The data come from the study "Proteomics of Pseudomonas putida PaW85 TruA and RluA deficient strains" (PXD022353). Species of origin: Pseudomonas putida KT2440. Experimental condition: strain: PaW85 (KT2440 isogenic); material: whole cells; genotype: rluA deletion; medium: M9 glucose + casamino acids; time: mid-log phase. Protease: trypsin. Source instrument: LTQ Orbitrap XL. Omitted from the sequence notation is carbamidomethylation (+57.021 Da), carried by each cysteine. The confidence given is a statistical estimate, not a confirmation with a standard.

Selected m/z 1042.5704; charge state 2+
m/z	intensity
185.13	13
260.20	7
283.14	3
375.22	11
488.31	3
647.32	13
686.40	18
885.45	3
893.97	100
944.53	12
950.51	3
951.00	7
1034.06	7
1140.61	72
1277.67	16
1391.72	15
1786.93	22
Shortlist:
1) AIIPANINHPEVEPMIIGR (fairly high)
Modifications: none; Intensity explained: 87%; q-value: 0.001; Species: Pseudomonas putida
Peaks accounted for:
893.97 → y16 2+
1140.61 → y10
1786.93 → y16
686.40 → y6
1277.67 → y11
1391.72 → y12
185.13 → b2
944.53 → b9
1034.06 → precursor-NH3 2+
950.51 → y17 2+
283.14 → int(PAN)
885.45 → y16-NH3 2+